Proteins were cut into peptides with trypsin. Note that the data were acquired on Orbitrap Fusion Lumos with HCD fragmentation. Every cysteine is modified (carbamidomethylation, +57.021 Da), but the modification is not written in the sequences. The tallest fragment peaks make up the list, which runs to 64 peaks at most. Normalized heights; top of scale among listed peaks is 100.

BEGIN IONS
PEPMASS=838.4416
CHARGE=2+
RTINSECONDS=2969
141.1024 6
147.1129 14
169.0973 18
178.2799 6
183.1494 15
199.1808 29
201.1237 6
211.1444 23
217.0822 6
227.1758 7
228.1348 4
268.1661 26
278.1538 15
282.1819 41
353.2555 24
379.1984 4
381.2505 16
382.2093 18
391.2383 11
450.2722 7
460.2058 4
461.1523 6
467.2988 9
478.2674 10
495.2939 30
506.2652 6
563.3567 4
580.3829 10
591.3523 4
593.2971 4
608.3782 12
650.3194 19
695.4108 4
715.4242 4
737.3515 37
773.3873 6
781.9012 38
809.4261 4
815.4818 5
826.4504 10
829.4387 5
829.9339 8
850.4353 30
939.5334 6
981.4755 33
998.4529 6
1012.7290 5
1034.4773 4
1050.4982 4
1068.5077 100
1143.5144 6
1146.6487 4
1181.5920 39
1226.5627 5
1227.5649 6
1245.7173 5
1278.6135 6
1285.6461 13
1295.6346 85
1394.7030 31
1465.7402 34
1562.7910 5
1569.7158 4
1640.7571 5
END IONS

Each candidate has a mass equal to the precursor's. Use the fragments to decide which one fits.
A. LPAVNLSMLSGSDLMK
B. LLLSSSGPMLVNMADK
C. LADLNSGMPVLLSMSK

Final answer: A, LPAVNLSMLSGSDLMK. Matched fragment ions of the b and y series: 25 for A, 4 for B and 3 for C.

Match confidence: high
Fragment annotation: 147.11 -> y1 +K, 278.15 -> y2 +M, 391.24 -> y3 +L, 506.27 -> y4 +D, 593.30 -> y5 +S, 650.32 -> y6 +G, 737.35 -> y7 +S, 850.44 -> y8 +L, 981.48 -> y9 +M, 1068.51 -> y10 +S, 1181.59 -> y11 +L, 1295.63 -> y12 +N, 1394.70 -> y13 +V, 1465.74 -> y14 +A, 1562.79 -> y15 +P, 781.90 -> y15^2, 211.14 -> b2 +LP, 282.18 -> b3 +A, 381.25 -> b4 +V, 495.29 -> b5 +N, 608.38 -> b6 +L, 695.41 -> b7 +S, 826.45 -> b8 +M, 939.53 -> b9 +L, 1285.65 -> b13, 1050.50 -> y10-H2O, 1278.61 -> y12-NH3, 773.39 -> y15-NH3^2, 478.27 -> b5-NH3, 591.35 -> b6-NH3, 809.43 -> b8-NH3, 183.15 -> a2, 353.26 -> a4, 467.30 -> a5, 580.38 -> a6, 829.44 -> prec-H2O^2, 829.93 -> prec-NH3^2, 141.10 -> internal PA-CO, 169.10 -> internal PA, 201.12 -> internal LS, 228.13 -> internal NL, 268.17 -> internal PAV, 382.21 -> internal PAVN